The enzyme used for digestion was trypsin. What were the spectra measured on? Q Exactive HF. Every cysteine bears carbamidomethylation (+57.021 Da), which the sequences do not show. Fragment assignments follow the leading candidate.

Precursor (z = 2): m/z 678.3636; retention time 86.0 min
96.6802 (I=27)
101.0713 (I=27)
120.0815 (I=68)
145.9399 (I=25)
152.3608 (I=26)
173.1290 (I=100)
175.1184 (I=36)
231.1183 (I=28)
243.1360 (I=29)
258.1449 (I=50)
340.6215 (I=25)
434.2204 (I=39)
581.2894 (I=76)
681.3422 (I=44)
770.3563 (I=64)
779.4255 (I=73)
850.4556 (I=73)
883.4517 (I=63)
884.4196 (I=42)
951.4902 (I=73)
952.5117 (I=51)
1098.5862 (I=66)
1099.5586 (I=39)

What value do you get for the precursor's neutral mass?
Neutral mass: 1354.713 Da; formula: (m/z − 1.00728) × 2.

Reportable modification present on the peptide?
No reportable modification.

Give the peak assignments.
581.2894: y5 | 779.4255: y7 | 850.4556: y8 | 951.4902: y9 | 120.0815: immonium F | 1098.5862: y10 | 258.1449: b3 | 434.2204: y4 | 175.1184: y1

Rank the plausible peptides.
SGIFTAVVFGMAR [0.99]